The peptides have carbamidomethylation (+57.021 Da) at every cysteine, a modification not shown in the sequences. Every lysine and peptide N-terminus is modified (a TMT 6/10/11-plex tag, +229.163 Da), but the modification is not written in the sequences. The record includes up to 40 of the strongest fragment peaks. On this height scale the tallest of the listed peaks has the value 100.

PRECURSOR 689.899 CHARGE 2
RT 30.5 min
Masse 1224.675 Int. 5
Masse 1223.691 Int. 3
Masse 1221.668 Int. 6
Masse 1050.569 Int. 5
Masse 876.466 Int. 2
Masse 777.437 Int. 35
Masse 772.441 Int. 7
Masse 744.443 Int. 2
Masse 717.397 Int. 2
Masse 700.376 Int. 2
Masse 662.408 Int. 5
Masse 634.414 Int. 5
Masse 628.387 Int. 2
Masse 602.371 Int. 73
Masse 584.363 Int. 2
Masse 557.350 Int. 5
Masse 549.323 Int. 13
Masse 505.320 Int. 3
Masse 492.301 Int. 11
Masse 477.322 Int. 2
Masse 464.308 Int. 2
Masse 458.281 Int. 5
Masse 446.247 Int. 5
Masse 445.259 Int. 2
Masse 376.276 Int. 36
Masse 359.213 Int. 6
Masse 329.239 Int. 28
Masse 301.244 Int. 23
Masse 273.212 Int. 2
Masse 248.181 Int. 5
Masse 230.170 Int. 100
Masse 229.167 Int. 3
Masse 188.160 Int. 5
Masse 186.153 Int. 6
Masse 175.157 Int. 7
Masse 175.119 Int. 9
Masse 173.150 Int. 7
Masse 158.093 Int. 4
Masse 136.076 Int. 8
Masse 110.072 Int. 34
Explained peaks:
y1 +K 376.276
y2 +E 505.320
y3 +P 602.371
y4 +D 717.397
y7 +YGL 1050.569
b1 +V 329.239
b2 +Y 492.301
b3 +G 549.323
b4 +L 662.408
b5 +D 777.437
y3-H2O 584.363
y4-NH3 700.376
a1 301.244
a2 464.308
a4 634.414
immonium Y 136.076
whole tag 230.170
Match: VYGLDPEK
Posterior probability: 0.99
Calculated monoisotopic mass: 1377.7910 Da
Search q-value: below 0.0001

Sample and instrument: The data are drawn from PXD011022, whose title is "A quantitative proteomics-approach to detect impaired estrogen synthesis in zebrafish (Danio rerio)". The sample was obtained from Danio rerio. The sample: material: testis; time: 21 days exposure. Enzyme used for proteolysis: trypsin. Mass spectrometer: Q Exactive.